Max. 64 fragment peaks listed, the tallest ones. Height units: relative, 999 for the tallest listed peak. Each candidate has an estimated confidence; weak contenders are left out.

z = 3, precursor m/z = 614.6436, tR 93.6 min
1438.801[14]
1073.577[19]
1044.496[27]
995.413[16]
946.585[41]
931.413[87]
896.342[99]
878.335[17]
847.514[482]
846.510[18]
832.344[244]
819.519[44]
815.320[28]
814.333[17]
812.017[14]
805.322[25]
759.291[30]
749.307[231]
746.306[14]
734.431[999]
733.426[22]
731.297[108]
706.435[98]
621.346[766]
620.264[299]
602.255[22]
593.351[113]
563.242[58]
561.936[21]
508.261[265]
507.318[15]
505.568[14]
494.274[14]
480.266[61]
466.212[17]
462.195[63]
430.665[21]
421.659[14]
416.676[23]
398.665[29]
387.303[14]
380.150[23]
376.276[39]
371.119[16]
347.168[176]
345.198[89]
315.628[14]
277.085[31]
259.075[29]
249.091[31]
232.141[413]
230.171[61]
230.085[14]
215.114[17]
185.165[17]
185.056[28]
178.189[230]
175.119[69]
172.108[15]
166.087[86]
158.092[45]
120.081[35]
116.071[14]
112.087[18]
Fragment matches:
  112.087 imm. R-NH3
  158.092 y1-NH3
  175.119 y1
  215.114 y2-NH3
  230.171 tag ion
  232.141 y2
  249.091 int(M(+15.99)E-CO)
  259.075 int(M(+15.99)E-H2O)
  277.085 int(M(+15.99)E)
  345.198 b1
  347.168 y3
  462.195 y4
  480.266 a2
  508.261 b2
  563.242 y5
  593.351 a3
  602.255 y6-H2O
  620.264 y6
  621.346 b3
  706.435 a4
  731.297 y7-H2O
  734.431 b4
  749.307 y7
  819.519 a5
  832.344 y8-CH4SO
  847.514 b5
  878.335 y8-H2O
  896.342 y8
  931.413 y9-CH4SO
  946.585 b6
  995.413 y9
  1044.496 y10-CH4SO
Leading candidate: (+229.16)-DYLLLVM(+15.99)EGTDDGR, probability 0.99
Molecular formula: C76[13C]4H129N18[15N]O28S
Intensity explained: 85%
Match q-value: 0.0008
Protein match: Adipocyte plasma membrane-associated protein (APMAP, Q9HDC9)
Neutral mass: 1840.909 Da
Residues whose order the peaks leave open: none

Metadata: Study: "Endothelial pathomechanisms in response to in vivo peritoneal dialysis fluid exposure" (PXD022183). Taxonomy: Homo sapiens. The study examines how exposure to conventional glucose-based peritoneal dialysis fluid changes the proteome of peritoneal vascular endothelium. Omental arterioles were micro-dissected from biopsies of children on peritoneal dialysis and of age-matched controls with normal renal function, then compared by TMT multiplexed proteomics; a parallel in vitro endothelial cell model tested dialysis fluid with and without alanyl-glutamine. Cleaved with trypsin. These are HCD spectra acquired on Q Exactive.